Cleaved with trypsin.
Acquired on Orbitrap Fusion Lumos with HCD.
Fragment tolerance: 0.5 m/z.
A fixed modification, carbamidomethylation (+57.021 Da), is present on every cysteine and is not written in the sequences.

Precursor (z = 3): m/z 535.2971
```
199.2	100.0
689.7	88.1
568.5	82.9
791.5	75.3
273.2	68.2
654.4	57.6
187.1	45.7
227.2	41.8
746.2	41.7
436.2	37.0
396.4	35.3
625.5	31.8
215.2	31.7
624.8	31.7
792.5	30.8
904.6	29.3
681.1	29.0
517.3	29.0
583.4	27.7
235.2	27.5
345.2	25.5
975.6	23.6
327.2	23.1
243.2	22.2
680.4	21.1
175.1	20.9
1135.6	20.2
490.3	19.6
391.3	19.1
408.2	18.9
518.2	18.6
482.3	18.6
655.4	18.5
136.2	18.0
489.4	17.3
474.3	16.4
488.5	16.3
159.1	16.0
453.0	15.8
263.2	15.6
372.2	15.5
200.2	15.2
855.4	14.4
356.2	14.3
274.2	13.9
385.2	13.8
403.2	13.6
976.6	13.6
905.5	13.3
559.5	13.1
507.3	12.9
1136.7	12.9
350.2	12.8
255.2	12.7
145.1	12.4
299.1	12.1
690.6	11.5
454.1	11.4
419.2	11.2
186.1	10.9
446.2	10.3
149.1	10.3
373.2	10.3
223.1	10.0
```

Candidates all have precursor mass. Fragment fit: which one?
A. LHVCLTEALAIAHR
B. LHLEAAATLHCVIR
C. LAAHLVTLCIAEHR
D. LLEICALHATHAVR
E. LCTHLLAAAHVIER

Answer D: LLEICALHATHAVR. b and y ion matches: 5 for A, 3 for B, 4 for C, 20 for D and 6 for E.

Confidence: 0.99
Interpreted peaks: 175.1 (y(1)); 274.2 (y(2)); 345.2 (y(3)); 482.3 (y(4)); 583.4 (y(5)); 654.4 (y(6)); 791.5 (y(7)); 396.4 (y(7)^2); 904.6 (y(8)); 453.0 (y(8)^2); 975.6 (y(9)); 488.5 (y(9)^2); 1135.6 (y(10)); 568.5 (y(10)^2); 624.8 (y(11)^2); 689.7 (y(12)^2); 746.2 (y(13)^2); 227.2 (b(2)); 356.2 (b(3)); 327.2 (y(3)-H2O); 199.2 (a(2)); 655.4 (y(6)+i); 792.5 (y(7)+i); 905.5 (y(8)+i); 976.6 (y(9)+i); 1136.7 (y(10)+i)